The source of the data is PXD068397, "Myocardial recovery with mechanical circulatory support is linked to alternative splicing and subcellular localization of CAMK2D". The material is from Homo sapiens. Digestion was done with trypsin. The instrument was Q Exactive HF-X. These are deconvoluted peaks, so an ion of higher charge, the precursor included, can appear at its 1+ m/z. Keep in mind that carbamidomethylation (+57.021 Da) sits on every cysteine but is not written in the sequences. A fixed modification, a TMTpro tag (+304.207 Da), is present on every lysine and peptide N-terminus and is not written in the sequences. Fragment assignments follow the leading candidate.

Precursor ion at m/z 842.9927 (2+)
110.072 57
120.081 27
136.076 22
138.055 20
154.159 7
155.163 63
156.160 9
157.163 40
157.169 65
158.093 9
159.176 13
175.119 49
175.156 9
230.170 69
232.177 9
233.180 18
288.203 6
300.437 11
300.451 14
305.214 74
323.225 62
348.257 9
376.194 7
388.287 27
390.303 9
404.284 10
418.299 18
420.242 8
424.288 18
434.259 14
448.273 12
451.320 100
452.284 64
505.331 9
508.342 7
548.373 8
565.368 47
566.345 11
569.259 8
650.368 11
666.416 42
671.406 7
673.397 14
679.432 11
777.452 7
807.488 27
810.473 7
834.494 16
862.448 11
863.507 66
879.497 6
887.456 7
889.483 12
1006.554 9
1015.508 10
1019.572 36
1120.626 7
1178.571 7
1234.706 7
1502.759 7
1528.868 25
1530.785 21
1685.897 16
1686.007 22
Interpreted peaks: 451.32 (y1+), 566.35 (y2+), 679.43 (y3+), 807.49 (y5+), 1019.57 (y7+), 1120.63 (y8+), 452.28 (b1+), 565.37 (b2+), 666.42 (b3+), 1006.55 (b7+), 424.29 (a1+), 569.26 (internal PDGAID), 120.08 (Imm-F), 305.21 (intact tag)
Leading candidate: FLTPDGAIDK
Posterior probability: 99%
Modified residues: only the fixed ones
Calculated mass: 1683.9693 Da
Precursor error: +0.9 ppm
Share of listed intensity explained: 33%
Cleavages seen: 7 of 9
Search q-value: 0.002
From protein: Cytochrome P450 1A1 (CYP1A1, P04798)
Residues: 432-441